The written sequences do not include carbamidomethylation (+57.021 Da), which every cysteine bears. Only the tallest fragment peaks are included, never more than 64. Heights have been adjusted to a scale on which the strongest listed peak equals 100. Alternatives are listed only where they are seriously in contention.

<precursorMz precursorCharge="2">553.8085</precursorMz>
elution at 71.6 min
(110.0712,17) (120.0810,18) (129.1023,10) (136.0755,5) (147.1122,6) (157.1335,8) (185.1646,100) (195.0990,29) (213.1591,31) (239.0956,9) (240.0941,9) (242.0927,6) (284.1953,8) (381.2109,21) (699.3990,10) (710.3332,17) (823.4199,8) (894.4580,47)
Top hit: IVALDDVSFK
Probability: 99%
Elemental formula: C51H83N11O16
Theoretical neutral mass: 1105.6019 Da
Matched intensity: 74%
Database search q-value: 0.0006
Measured neutral mass: 1105.602 Da
Order not fixed by the main ion series: I1-V2, D5-V7, S8-F9
Identified fragments: 147.1122 y1, 381.2109 y3, 710.3332 y6, 823.4199 y7, 894.4580 y8, 213.1591 b2, 284.1953 b3, 129.1023 y1-H2O, 185.1646 a2, 120.0810 immonium F

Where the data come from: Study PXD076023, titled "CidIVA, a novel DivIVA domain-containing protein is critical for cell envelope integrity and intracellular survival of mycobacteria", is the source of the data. Recorded for this sample: organism: Mycobacterium smegmatis; material: cell lysate immunoprecipitate; treatment: anti-FLAG pull-down; time: 12 h growth. The protein sample was treated with trypsin for digestion. Acquisition details: instrument orbitrap, fragmentation HCD.